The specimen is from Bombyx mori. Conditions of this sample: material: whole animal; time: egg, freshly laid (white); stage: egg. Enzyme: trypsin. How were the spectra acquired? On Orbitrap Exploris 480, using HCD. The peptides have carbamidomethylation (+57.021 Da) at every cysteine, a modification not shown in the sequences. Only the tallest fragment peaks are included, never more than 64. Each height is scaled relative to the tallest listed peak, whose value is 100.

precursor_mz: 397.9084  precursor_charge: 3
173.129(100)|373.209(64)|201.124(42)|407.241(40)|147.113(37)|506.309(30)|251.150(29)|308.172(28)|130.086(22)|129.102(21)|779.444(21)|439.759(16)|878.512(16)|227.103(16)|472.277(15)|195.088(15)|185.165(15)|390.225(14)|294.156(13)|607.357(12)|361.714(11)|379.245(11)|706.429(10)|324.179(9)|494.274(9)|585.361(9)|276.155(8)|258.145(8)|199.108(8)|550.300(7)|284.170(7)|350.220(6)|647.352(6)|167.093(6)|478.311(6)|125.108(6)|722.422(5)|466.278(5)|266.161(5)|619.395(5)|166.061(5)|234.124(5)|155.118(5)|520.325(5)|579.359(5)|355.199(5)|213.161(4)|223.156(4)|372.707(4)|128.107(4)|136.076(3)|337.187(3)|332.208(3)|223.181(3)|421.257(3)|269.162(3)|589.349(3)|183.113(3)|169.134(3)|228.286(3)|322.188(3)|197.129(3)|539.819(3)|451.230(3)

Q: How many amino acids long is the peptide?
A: It contains 11 residues.

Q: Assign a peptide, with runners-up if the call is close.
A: LSIVGHLVPEK (99%)

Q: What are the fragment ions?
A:
173.129 a(2)
373.209 y(3)
201.124 b(2)
407.241 int. IVGH
147.113 y(1)
251.150 int. HL
308.172 int. GHL
130.086 y(1)-NH3
129.102 y(1)-H2O
779.444 y(7)
439.759 y(8)^2+
878.512 y(8)
227.103 int. PE
472.277 y(4)
195.088 int. GH
185.165 int. IV-CO
390.225 y(7)^2+
294.156 int. VGH
607.357 b(6)
361.714 y(6)^2+
585.361 y(5)
276.155 y(2)
258.145 y(2)-H2O
199.108 int. PE-CO
350.220 int. HLV
167.093 int. GH-CO
722.422 y(6)
579.359 a(6)
355.199 y(3)-H2O
213.161 int. IV
223.156 int. HL-CO
589.349 b(6)-H2O
183.113 b(2)-H2O
169.134 int. VP-CO
197.129 int. VP
539.819 y(10)^2+

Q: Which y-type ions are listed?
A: y1, y2, y3, y4, y5, y6, y7, y8 and y10.

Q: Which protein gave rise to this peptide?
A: Apolipophorins (A0A8R2AHC4), residues 2335 to 2345; number of other genes with the same peptide: 2.

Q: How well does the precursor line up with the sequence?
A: With a calculated m/z of 397.9080, the error comes to +0.9 ppm.